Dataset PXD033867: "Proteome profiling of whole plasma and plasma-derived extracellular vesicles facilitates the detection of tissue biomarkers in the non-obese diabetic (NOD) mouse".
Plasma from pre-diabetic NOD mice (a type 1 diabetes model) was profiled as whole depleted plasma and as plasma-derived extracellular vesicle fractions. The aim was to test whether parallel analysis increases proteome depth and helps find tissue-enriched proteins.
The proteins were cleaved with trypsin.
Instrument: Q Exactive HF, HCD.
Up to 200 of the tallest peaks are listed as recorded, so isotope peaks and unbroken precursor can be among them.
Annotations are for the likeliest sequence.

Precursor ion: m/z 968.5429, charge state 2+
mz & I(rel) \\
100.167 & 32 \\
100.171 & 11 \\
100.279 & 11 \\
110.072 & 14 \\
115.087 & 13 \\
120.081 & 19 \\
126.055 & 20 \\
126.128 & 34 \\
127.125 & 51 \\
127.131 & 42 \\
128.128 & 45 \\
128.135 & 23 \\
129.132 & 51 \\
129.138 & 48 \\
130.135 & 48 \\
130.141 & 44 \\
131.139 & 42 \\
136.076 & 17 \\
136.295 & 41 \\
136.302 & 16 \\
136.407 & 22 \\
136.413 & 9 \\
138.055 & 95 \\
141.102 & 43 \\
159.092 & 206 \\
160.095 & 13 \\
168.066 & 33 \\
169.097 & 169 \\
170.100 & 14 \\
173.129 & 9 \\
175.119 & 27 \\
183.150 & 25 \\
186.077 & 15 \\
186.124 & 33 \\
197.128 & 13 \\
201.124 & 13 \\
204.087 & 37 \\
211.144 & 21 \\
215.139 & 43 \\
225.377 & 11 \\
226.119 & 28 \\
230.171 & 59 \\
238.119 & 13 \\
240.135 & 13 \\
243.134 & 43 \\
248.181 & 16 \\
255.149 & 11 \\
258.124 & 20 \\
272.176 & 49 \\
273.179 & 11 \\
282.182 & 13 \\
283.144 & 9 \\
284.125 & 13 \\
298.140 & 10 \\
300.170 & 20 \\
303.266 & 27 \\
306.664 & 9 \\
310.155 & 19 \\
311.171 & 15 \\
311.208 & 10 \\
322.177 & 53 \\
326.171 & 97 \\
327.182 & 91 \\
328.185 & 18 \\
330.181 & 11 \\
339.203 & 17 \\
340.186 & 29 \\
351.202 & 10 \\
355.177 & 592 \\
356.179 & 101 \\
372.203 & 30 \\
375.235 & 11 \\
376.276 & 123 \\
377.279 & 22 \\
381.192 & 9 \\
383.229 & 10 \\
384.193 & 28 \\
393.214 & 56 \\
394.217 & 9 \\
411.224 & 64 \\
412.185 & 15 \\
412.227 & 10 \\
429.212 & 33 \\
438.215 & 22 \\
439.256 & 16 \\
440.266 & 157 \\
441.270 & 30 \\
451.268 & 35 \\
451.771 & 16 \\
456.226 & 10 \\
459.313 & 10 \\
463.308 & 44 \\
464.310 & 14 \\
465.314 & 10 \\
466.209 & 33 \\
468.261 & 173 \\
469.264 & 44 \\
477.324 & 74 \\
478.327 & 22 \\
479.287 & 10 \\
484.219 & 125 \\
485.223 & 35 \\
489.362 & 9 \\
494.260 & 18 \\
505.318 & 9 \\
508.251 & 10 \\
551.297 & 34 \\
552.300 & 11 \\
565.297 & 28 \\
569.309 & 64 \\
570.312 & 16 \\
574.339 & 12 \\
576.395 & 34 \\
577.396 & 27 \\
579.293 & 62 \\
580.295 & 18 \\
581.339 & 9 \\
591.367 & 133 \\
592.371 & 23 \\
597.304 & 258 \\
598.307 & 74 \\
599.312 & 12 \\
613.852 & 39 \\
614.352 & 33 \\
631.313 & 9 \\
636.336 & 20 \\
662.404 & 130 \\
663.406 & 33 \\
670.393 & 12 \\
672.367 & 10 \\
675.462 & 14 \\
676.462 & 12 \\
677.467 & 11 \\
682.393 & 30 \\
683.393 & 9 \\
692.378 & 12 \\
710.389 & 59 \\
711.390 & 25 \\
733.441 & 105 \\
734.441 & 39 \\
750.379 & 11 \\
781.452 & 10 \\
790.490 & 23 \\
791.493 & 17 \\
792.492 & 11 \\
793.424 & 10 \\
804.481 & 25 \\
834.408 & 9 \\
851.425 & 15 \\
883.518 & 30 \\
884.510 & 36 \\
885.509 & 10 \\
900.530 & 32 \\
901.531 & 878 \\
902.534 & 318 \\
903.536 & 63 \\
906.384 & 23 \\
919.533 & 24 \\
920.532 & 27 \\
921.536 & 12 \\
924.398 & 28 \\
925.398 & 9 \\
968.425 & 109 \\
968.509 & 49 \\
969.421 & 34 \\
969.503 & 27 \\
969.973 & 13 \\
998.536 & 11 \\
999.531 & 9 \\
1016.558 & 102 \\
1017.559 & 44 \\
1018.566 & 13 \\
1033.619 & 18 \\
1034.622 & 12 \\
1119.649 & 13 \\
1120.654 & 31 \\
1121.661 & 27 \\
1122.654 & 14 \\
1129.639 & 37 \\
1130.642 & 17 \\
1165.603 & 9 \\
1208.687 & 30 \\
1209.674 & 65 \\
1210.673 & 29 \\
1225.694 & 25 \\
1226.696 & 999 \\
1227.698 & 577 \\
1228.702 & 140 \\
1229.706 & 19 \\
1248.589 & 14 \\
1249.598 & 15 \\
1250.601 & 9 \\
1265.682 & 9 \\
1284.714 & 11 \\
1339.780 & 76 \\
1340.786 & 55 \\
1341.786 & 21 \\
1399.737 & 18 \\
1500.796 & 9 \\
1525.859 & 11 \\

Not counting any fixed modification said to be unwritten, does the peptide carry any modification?
Yes, this peptide carries a TMT 6/10/11-plex tag on K16.

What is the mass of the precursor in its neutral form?
It comes to 1935.071 Da, via (m/z − 1.00728) × 2.

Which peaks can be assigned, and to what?
376.276 → y1
477.324 → y2
591.367 → y3
662.404 → y4
733.441 → y5
804.481 → y6
901.531 → y7
1016.558 → y8
1129.639 → y9
1226.696 → y10
613.852 → y10^2
1339.780 → y11
670.393 → y11^2
1525.859 → y12
243.134 → b2
340.186 → b3
411.224 → b4
597.304 → b5
710.389 → b6
920.532 → b8
459.313 → y2-H2O
574.339 → y3-NH3
883.518 → y7-H2O
884.510 → y7-NH3
1208.687 → y10-H2O
1209.674 → y10-NH3
322.177 → b3-H2O
393.214 → b4-H2O
579.293 → b5-H2O
692.378 → b6-H2O
215.139 → a2
383.229 → a4
569.309 → a5
682.393 → a6
141.102 → internal-PA-CO
169.097 → internal-PA
183.150 → internal-IP-CO
211.144 → internal-IP
240.135 → internal-PAA
258.124 → internal-AW
272.176 → internal-WI-CO
282.182 → internal-IPA
284.125 → internal-DPA
300.170 → internal-WI
311.171 → internal-PAAA
326.171 → internal-PLD
355.177 → internal-PAW
439.256 → internal-IPLD
468.261 → internal-IPAW
494.260 → internal-PLDPA
565.297 → internal-PLDPAA
159.092 → immonium W
230.171 → tag ion
126.128 → tag reporter
127.125 → tag reporter
127.131 → tag reporter
128.128 → tag reporter
128.135 → tag reporter
129.132 → tag reporter
129.138 → tag reporter
130.135 → tag reporter
130.141 → tag reporter
131.139 → tag reporter
160.095 → immonium W isotope
170.100 → internal-PA isotope
273.179 → internal-WI-CO isotope
356.179 → internal-PAW isotope
377.279 → y1 isotope
394.217 → b4-H2O isotope
412.227 → b4 isotope
469.264 → internal-IPAW isotope
478.327 → y2 isotope
570.312 → a5 isotope
580.295 → b5-H2O isotope
592.371 → y3 isotope
598.307 → b5 isotope
599.312 → b5 2nd isotope
614.352 → y10^2 isotope
663.406 → y4 isotope
683.393 → a6 isotope
711.390 → b6 isotope
734.441 → y5 isotope
885.509 → y7-NH3 isotope
902.534 → y7 isotope
903.536 → y7 2nd isotope
921.536 → b8 isotope
1017.559 → y8 isotope
1018.566 → y8 2nd isotope
1130.642 → y9 isotope
1210.673 → y10-NH3 isotope
1227.698 → y10 isotope
1228.702 → y10 2nd isotope
1229.706 → y10 3rd isotope
1340.786 → y11 isotope
1341.786 → y11 2nd isotope

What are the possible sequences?
  EIPAWIPLDPAAANTK(+229.16) (high)

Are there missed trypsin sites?
Missed cleavages: none.

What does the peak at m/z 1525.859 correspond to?
The peak at m/z 1525.859 is y12: the last 12 residues (WIPLDPAAANTK), charge 1+.